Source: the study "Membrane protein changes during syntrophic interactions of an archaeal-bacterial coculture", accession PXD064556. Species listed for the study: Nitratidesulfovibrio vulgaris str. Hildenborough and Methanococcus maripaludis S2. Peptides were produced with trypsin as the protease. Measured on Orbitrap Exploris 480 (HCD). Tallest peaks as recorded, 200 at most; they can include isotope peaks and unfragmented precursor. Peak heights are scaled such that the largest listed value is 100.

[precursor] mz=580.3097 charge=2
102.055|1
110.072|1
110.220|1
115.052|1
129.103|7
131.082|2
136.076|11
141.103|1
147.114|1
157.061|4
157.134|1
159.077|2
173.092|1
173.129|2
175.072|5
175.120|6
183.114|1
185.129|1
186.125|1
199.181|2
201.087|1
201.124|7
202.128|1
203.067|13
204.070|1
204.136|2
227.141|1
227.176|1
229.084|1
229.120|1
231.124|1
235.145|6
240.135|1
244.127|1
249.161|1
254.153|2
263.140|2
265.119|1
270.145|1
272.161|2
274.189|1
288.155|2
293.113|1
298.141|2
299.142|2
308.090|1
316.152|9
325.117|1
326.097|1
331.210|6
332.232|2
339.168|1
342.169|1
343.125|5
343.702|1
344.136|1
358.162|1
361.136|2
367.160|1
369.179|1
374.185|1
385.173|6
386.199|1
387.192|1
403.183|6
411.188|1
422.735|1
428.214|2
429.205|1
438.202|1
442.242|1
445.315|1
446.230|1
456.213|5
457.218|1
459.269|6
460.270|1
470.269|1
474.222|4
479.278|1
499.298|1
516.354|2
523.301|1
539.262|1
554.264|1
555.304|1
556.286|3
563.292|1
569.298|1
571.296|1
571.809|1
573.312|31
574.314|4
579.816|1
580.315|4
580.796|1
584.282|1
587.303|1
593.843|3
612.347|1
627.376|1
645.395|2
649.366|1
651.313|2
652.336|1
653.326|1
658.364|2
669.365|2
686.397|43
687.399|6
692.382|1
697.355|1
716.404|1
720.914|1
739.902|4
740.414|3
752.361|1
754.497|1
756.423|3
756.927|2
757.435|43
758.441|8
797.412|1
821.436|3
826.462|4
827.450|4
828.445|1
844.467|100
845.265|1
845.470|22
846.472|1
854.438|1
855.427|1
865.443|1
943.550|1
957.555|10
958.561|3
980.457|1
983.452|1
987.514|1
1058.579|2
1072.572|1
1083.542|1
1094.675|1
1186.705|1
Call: SDISALNQGVR, confident, 99%
Error: +4.8 ppm
Matched intensity: 74%
Backbone bonds with an ion: 10 of 10
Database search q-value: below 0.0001
Protein: Flagellin (DVU_2444, Q729A8)
Labelled peaks: 175.120 [y1 +R]; 274.189 [y2 +V]; 331.210 [y3 +G]; 459.269 [y4 +Q]; 573.312 [y5 +N]; 686.397 [y6 +L]; 343.702 [y6^2]; 757.435 [y7 +A]; 844.467 [y8 +S]; 422.735 [y8^2]; 957.555 [y9 +I]; 479.278 [y9^2]; 1072.572 [y10 +D]; 203.067 [b2 +SD]; 316.152 [b3 +I]; 403.183 [b4 +S]; 474.222 [b5 +A]; 587.303 [b6 +L]; 442.242 [y4-NH3]; 556.286 [y5-NH3]; 669.365 [y6-NH3]; 740.414 [y7-NH3]; 826.462 [y8-H2O]; 298.141 [b3-H2O]; 385.173 [b4-H2O]; 456.213 [b5-H2O]; 569.298 [b6-H2O]; 175.072 [a2]; 288.155 [a3]; 446.230 [a5]; 131.082 [int. SA-CO]; 157.134 [int. AL-CO]; 159.077 [int. SA]; 173.129 [int. IS-CO]; 183.114 [int. IS-H2O]; 185.129 [int. AL]; 201.124 [int. IS]; 229.120 [int. DI]; 254.153 [int. ISA-H2O]; 272.161 [int. ISA]; 387.192 [int. DISA]; 202.128 [int. IS iso1]; 204.070 [b2 iso1]; 457.218 [b5-H2O iso1]; 460.270 [y4 iso1]; 574.314 [y5 iso1]; 687.399 [y6 iso1]; 758.441 [y7 iso1]; 845.470 [y8 iso1]; 846.472 [y8 iso2]; 958.561 [y9 iso1]
Probable second peptide in the scan: VYYEKDANLEALKGK, charge 3, m/z 580.98; its peaks: 147.114 [y1]; 204.136 [y2]; 263.140 [b2]; 332.232 [y3]; 445.315 [y4]; 516.354 [y5]; 645.395 [y6]; 983.452 [b8]